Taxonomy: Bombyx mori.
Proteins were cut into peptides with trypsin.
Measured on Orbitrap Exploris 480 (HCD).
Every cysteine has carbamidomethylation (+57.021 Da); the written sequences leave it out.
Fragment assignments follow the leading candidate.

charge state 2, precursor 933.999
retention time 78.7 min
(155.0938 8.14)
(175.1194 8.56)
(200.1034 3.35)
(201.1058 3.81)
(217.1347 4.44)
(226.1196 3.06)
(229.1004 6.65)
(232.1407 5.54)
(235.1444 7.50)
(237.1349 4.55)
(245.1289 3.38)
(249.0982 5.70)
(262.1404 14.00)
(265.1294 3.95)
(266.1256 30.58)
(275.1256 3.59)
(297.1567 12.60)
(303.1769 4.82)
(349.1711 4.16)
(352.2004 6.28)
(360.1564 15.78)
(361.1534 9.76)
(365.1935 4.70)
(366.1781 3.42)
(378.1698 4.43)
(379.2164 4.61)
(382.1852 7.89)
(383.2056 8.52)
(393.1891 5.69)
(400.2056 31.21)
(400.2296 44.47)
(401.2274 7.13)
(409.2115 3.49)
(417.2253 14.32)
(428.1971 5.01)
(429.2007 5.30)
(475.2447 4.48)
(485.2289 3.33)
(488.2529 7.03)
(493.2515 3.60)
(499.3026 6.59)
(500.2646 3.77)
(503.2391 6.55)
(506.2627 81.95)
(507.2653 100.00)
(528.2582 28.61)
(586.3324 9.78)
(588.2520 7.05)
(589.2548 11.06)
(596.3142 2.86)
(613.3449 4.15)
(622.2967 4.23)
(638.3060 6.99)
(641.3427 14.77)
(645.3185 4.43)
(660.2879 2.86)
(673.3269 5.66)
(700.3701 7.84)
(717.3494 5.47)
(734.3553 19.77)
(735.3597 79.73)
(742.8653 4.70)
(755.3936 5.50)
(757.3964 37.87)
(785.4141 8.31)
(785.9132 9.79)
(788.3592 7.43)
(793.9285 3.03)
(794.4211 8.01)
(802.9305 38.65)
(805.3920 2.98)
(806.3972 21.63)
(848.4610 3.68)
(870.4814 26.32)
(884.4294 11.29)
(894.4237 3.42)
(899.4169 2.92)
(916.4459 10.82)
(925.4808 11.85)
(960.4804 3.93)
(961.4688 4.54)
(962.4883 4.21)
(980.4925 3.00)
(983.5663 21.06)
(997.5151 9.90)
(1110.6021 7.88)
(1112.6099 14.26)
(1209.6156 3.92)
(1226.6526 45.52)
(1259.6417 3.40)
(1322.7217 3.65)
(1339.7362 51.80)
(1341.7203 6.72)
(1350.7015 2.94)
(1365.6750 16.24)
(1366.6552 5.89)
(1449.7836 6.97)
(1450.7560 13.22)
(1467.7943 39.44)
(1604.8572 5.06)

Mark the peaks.
175.12 y1 +R; 232.14 y2 +G; 303.18 y3 +A; 400.23 y4 +P; 499.30 y5 +V; 586.33 y6 +S; 700.37 y7 +N; 757.40 y8 +G; 870.48 y9 +L; 983.57 y10 +L; 1112.61 y11 +E; 1226.65 y12 +N; 1339.74 y13 +L; 1467.79 y14 +Q; 1604.86 y15 +H; 802.93 y15 2+; 528.26 b4; 641.34 b5 +L; 884.43 b7 +NE; 997.52 b8 +L; 1110.60 b9 +L; 383.21 y4-NH3; 1209.62 y12-NH3; 1322.72 y13-NH3; 1449.78 y14-H2O; 793.93 y15-H2O 2+; 794.42 y15-NH3 2+; 245.13 b2-H2O; 382.19 b3-H2O; 980.49 b8-NH3; 235.14 a2; 500.26 a4; 613.34 a5; 925.48 parent-NH3 2+; 226.12 int PAG; 237.13 int VH; 266.13 int HQ; 365.19 int VHQ; 493.25 int HQLN

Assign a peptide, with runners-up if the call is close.
YVHQLNELLGNSVPAGR
How sure: firm

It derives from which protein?
Alanine--glyoxylate aminotransferase 2, mitochondrial (A0A8R1WNA8), residues 235 to 251.